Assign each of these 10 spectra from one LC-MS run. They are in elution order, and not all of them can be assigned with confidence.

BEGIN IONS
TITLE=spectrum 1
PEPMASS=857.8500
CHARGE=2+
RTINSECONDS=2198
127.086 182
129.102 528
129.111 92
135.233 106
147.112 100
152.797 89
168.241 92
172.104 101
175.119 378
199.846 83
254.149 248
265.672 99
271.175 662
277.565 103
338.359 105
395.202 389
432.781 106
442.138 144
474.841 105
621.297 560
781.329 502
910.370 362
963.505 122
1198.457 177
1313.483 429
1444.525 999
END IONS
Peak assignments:
175.119,y1 +R
395.202,y3 +GY
621.297,y5 +PE
781.329,y6 +C[+57.0215]
910.370,y7 +E
1198.457,y9 +C[+57.0215]Q
1313.483,y10 +D
1444.525,y11 +M
271.175,b2 +[+43.0058]-VK
254.149,b2-NH3
Proposed peptides:
1. [+43.0058]-VKMDC[+57.0215]QEC[+57.0215]PEGYR, 99%
Elemental formula: C68H107N21O25S3; Mass error: -3.2 ppm; Bond coverage: 8 of 12; Protein's organism: Homo sapiens

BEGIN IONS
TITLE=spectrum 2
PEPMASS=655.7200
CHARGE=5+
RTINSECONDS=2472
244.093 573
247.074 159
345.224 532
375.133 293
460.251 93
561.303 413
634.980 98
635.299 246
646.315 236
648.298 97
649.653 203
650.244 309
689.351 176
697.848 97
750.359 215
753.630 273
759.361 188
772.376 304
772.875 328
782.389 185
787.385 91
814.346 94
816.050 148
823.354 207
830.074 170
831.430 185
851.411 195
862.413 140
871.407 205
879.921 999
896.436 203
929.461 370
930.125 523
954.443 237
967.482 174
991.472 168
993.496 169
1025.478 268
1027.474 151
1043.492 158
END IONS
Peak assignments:
345.224,y3 +GLR
460.251,y4 +D
561.303,y5 +T
689.351,y6 +Q
831.430,y8 +AA
772.376,y14^2
851.411,y16^2 +GT
879.921,y17^2 +G
929.461,y18^2 +V
993.496,y19^2 +K
967.482,y27^3
247.074,b2 +MD
375.133,b3 +Q
787.385,b14^2
871.407,y17-NH3^2
750.359,b13-NH3^2
244.093,internal DQ
772.875,y14^2 isotope
Proposed peptides:
1. MDQITAQKEEDKVGGTPSREQDAAQTDGLR, 90%
Elemental formula: C132H220N42O53S; Mass error: +3.2 ppm; Bond coverage: 12 of 29; Protein's organism: Homo sapiens

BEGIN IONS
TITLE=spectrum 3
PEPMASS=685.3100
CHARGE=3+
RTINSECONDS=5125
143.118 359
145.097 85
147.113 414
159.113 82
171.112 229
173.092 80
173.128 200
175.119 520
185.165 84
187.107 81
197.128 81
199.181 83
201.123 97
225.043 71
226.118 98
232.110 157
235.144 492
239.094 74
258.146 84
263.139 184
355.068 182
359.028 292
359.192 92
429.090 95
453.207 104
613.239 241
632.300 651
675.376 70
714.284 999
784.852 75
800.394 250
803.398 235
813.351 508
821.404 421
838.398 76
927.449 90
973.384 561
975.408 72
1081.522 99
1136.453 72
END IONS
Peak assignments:
175.119,y1 +R
453.207,y3 +YD
613.239,y4 +C[+57.0215]
714.284,y5 +T
813.351,y6 +V
973.384,y7 +C[+57.0215]
1136.453,y8 +Y
263.139,b2 +YV
821.404,b7
1081.522,b9 +PY
803.398,b7-H2O
235.144,a2
173.128,internal VT-CO
201.123,internal VT
Proposed peptides:
1. YVLKDDSPYC[+57.0215]VTC[+57.0215]YDR, 90%
Elemental formula: C89H132N22O30S2; Mass error: +7.8 ppm; Bond coverage: 9 of 15; Protein's organism: Homo sapiens

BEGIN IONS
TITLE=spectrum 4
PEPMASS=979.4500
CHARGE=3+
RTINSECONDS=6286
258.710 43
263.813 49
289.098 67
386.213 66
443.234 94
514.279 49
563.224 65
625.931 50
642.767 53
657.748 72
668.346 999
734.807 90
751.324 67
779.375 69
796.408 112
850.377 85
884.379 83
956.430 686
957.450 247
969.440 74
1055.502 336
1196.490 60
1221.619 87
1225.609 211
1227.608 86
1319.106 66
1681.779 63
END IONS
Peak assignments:
386.213,y4
443.234,y5 +G
514.279,y6 +A
668.346,y8 +PG
796.408,y9 +Q
956.430,y10 +C[+57.0215]
1055.502,y11 +V
1225.609,y13 +GL
884.379,b16^2
779.375,y9-NH3
289.098,internal C[+57.0215]Q
Proposed peptides:
1. LGEPC[+57.0215]DQLHVC[+57.0215]DASQGLVC[+57.0215]QPGAGPGGR via the M+1 peak, 90%
Elemental formula: C119H191N39O42S3; Bond coverage: 9 of 27; Protein's organism: Homo sapiens

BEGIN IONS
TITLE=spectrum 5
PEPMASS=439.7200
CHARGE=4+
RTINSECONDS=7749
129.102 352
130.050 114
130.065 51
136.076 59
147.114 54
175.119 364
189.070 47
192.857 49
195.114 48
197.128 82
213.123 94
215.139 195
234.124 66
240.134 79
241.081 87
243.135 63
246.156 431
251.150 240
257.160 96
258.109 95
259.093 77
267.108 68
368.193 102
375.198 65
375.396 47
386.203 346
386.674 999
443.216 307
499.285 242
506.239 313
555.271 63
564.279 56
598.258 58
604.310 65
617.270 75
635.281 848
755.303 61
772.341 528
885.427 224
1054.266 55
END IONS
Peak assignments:
175.119,y1 +R
246.156,y2 +A
375.198,y3 +E
506.239,y4 +M
635.281,y5 +E
772.341,y6 +H
386.674,y6^2
885.427,y7 +L
443.216,y7^2
564.279,y9^2 +EI
257.160,b2 +KQ
386.203,b3 +E
499.285,b4 +L
617.270,y5-H2O
555.271,y9-H2O^2
240.134,b2-NH3
368.193,b3-H2O
215.139,internal EL-CO
241.081,internal EE-H2O
243.135,internal EL
251.150,internal LH
258.109,internal QE
259.093,internal EE
267.108,internal HE
Proposed peptides:
1. KQELEEILHEMEAR via the M+1 peak, 90%
Elemental formula: C74H123N21O26S; Bond coverage: 11 of 13; Protein's organism: Homo sapiens

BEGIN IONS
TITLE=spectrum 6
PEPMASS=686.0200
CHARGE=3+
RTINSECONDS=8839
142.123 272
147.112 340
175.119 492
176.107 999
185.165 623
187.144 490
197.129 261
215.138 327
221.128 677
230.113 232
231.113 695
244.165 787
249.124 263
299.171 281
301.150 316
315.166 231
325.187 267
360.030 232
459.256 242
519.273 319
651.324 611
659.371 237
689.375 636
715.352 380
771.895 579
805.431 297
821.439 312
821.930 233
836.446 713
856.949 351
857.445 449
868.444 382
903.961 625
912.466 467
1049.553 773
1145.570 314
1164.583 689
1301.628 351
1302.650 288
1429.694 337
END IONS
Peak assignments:
175.119,y1 +R
519.273,y4 +C[+57.0215]AL
689.375,y6 +GL
836.446,y7 +F
1049.553,y10 +GGV
1164.583,y11 +D
1301.628,y12 +H
651.324,y12^2
1429.694,y14 +GA
715.352,y14^2
771.895,y15^2 +L
856.949,y17^2 +AV
215.138,b2 +IT
912.466,y18-NH3^2
197.129,b2-H2O
325.187,b3-H2O
187.144,a2
230.113,internal TQ
299.171,internal QAV
301.150,internal TQA
857.445,y17^2 isotope
Proposed peptides:
1. ITQAVLGAHDGGVFGLC[+57.0215]ALR via the M+1 peak, 85%
Elemental formula: C90H147N27O26S; Bond coverage: 11 of 19; Protein's organism: Homo sapiens

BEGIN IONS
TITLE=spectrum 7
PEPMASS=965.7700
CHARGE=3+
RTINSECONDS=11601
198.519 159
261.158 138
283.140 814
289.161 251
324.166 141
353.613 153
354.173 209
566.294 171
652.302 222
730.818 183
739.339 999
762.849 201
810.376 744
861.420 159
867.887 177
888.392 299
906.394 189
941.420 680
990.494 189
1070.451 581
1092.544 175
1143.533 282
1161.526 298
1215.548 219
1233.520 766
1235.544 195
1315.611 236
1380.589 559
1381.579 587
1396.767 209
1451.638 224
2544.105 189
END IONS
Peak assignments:
289.161,y2 +NR
652.302,y5 +FSE
739.339,y6 +S
810.376,y7 +A
941.420,y8 +M
1070.451,y9 +E
1233.520,y10 +Y
1380.589,y11 +F
1451.638,y12 +A
324.166,b3 +SVH
906.394,b9
1161.526,b12 +PGT
1315.611,b14 +PG
888.392,b9-H2O
1143.533,b12-H2O
283.140,internal PGQ
Proposed peptides:
1. SVHFGGFSSPGTPGQAFYEMASFSENR via the M+1 peak, 90%
Elemental formula: C129H180N34O41S; Bond coverage: 13 of 26; Protein's organism: Homo sapiens

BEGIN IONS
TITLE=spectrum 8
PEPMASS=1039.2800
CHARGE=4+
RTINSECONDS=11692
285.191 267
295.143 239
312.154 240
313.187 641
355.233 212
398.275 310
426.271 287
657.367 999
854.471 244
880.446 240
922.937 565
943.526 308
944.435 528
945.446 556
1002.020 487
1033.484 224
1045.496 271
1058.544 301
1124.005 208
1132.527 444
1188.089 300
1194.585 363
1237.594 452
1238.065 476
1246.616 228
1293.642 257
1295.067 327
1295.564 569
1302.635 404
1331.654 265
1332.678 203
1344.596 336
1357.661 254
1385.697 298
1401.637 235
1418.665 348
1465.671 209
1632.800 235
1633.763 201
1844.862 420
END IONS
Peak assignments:
1194.585,y12
1002.020,y19^2
1188.089,y22^2 +DEQ
880.446,y17-H2O^2
1357.661,y25-NH3^2
1293.642,b12-NH3
Proposed peptides:
1. [+43.0058]-PVDLSKWSGPLSLQEVDEQPQHPLHVTYAGAAVDELGK, 60%

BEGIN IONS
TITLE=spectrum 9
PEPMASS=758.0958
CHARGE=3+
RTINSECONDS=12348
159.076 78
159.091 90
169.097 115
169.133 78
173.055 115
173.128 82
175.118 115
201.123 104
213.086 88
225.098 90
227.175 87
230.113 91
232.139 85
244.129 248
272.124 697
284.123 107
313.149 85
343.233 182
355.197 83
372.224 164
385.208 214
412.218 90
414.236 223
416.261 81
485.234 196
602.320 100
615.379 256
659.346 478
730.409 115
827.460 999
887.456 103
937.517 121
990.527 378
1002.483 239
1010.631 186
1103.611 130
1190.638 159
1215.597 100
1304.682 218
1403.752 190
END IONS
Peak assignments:
343.233,y3 +PVK
615.379,y6 +GSK
730.409,y7 +D
827.460,y8 +P
414.236,y8^2
990.527,y9 +Y
1103.611,y10 +L
1190.638,y11 +S
1304.682,y12 +N
1403.752,y13 +V
173.055,b2 +N[+0.9840]G
272.124,b3 +V
385.208,b4 +I
244.129,a3
173.128,internal LS-CO
201.123,internal LS
213.086,internal PD
227.175,internal IL
372.224,internal LSK[+43.0058]
485.234,internal PDGSK
Proposed peptides:
1. N[+0.9840]GVILSK[+43.0058]LVNSLYPDGSKPVK, 70%
2. [+43.0058]-NGVILSKLVNSLYPDGSKPVK via the M+1 peak, 20%
Protein's organism: Homo sapiens

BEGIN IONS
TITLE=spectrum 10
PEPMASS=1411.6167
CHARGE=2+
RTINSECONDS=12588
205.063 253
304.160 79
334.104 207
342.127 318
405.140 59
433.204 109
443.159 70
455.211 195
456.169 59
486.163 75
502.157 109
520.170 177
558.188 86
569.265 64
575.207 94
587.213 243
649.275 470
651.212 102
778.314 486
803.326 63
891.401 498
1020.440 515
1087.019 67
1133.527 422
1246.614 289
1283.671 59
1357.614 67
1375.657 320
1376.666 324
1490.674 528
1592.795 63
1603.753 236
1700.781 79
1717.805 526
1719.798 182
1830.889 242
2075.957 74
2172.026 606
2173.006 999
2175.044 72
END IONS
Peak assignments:
304.160,y2 +ER
433.204,y3 +E
649.275,y5 +SE
778.314,y6 +E
891.401,y7 +L
1020.440,y8 +E
1133.527,y9 +L
1246.614,y10 +L
1375.657,y11 +E
1490.674,y12 +D
1603.753,y13 +I
1717.805,y14 +N
1830.889,y15 +I
2172.026,y18 +PDE
205.063,b2 +GM[+15.9949]
334.104,b3 +E
405.140,b4 +A
520.170,b5 +D
651.212,b6 +M
1700.781,y14-NH3
456.169,b5-CH4SO
502.157,b5-H2O
587.213,b6-CH4SO
342.127,internal PDE
455.211,internal PDEI
1376.666,y11 isotope
Proposed peptides:
1. GM[+15.9949]EADMPDEINIDELLELESEEER, 99%
Elemental formula: C115H184N28O50S2; Mass error: +1.1 ppm; Bond coverage: 18 of 23; Protein's organism: Homo sapiens

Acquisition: Sampled organism(s): Homo sapiens. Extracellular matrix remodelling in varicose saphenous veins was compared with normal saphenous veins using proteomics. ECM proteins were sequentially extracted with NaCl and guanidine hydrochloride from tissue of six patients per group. The sample: material: saphenous vein tissue; clinical group: normal saphenous vein; extract: 0.5 M NaCl extract. Cleaved with trypsin. Tandem mass spectra were obtained by HCD.